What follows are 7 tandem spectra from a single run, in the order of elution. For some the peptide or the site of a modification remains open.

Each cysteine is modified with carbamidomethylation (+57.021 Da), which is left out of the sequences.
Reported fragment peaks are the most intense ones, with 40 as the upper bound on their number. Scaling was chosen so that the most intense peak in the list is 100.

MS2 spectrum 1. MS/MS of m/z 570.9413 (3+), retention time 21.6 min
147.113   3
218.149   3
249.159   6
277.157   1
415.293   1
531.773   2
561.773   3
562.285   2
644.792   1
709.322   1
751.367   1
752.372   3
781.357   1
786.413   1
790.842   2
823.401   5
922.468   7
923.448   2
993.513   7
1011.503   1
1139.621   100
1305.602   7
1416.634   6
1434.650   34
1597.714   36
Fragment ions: 147.113 y1 +K | 531.773 y9++ | 1305.602 y11 +QD | 1434.650 y12 +E | 1597.714 y13 +Y | 277.157 b2 +IY | 709.322 b12++ | 644.792 y11-NH3++ | 1416.634 y12-H2O | 790.842 y13-NH3++ | 249.159 a2
Potential peptides: {"IYEQDDRGPTQNFK": "90%"}
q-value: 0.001

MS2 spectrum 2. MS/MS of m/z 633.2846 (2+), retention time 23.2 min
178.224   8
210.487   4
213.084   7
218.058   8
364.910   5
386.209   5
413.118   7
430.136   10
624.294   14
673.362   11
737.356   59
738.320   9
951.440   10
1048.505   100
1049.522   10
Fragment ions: 737.356 y6 | 951.440 y8 +DV | 1048.505 y9 +P | 218.058 b2 +CG | 430.136 b4 +PD | 673.362 y6-CH4SO | 213.084 int PD
Potential peptides: {"CGPDVSM[Oxidation]TLNR": "90%"}
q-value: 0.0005

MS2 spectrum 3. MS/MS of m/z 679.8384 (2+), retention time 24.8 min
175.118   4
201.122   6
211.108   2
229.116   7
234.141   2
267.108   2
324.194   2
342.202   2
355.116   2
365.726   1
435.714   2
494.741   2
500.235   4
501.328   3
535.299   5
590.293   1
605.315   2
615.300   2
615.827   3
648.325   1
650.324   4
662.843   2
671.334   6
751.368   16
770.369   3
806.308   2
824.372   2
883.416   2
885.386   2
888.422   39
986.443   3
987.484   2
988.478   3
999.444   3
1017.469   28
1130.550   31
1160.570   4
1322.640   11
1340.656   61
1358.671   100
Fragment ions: 175.118 y1 +R | 535.299 y4 +NFV | 650.324 y5 +D | 751.368 y6 +T | 888.422 y7 +H | 1017.469 y8 +E | 1130.550 y9 +I | 229.116 b2 +EV | 342.202 b3 +I | 824.372 b7 | 435.714 y7-H2O++ | 500.235 y8-H2O++ | 211.108 b2-H2O | 590.293 b5-H2O | 201.122 a2 | 267.108 int EH
Potential peptides: {"EVIEHTDNFVR": "99%"}
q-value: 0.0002

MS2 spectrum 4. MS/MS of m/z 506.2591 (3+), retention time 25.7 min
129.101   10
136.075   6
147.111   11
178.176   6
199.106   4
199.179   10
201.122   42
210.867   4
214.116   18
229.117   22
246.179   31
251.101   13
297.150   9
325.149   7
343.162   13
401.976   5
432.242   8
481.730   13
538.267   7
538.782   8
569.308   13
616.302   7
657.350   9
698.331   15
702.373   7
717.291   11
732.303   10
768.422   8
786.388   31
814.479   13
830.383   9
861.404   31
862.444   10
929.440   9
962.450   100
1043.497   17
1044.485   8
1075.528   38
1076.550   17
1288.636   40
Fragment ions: 147.111 y1 +K | 246.179 y2 +V | 432.242 y4 +AD | 861.404 y7 +YEH | 962.450 y8 +T | 481.730 y8++ | 1075.528 y9 +I | 538.267 y9++ | 1288.636 y12 +GGV | 229.117 b2 +VE | 343.162 b4 +GG | 129.101 y1-H2O | 325.149 b4-H2O | 201.122 a2 | 214.116 int GGV | 136.075 imm Y
Potential peptides: {"VEGGVITYEHADVK": "99%"}
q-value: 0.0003

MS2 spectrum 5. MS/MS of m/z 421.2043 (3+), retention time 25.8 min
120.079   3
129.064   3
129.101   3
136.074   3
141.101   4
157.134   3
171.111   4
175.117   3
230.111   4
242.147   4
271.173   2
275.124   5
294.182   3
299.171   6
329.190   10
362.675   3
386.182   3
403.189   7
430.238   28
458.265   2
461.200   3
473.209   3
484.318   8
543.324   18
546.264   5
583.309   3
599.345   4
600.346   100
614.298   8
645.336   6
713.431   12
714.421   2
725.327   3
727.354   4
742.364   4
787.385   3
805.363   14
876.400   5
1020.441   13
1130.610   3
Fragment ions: 294.182 y2 +FK | 546.264 y4 +DH | 645.336 y5 +V | 805.363 y6 +C | 403.189 y6++ | 876.400 y7 +A | 1020.441 y9 +GS | 129.064 b2 +GA | 242.147 b3 +L | 299.171 b4 +G | 129.101 y1-H2O | 473.209 y8-H2O++ | 271.173 a4 | 120.079 imm F
Potential peptides: {"GALGSACVDHFK": "99%"}
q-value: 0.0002

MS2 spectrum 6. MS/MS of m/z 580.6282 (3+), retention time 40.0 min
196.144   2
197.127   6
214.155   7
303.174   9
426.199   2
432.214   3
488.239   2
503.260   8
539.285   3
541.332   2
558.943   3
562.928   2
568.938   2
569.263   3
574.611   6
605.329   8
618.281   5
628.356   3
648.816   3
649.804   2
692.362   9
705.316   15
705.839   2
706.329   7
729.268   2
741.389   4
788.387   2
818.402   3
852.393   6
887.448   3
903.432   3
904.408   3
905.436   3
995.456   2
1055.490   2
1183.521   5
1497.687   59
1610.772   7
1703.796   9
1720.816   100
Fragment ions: 605.329 y5 | 303.174 y5++ | 692.362 y6 +S | 852.393 y7 +C | 541.332 y5-CH4SO | 788.387 b13-H2O++
Potential peptides: {"LKELEQFCSPIM[Oxidation]TK": "60%"}

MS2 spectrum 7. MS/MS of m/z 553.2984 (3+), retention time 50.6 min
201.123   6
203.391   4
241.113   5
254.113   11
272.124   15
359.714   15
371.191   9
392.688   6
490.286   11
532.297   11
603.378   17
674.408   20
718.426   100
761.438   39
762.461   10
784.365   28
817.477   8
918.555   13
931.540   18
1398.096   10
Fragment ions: 490.286 y4 | 603.378 y5 +L | 674.408 y6 +A | 761.438 y7 +S | 931.540 y9 +GL | 784.365 b7 | 392.688 b7++
Potential peptides: {"M[Oxidation]LEHTVGLSALETLK": "90%"}
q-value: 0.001

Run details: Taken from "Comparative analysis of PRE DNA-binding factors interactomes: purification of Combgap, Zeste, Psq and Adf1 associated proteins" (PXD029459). Species: Drosophila melanogaster. Conditions of this sample: strain: S2 cells; material: nuclear extract; extract: immunoprecipitation eluate. enzyme=trypsin. Instrument used: Orbitrap Fusion Lumos.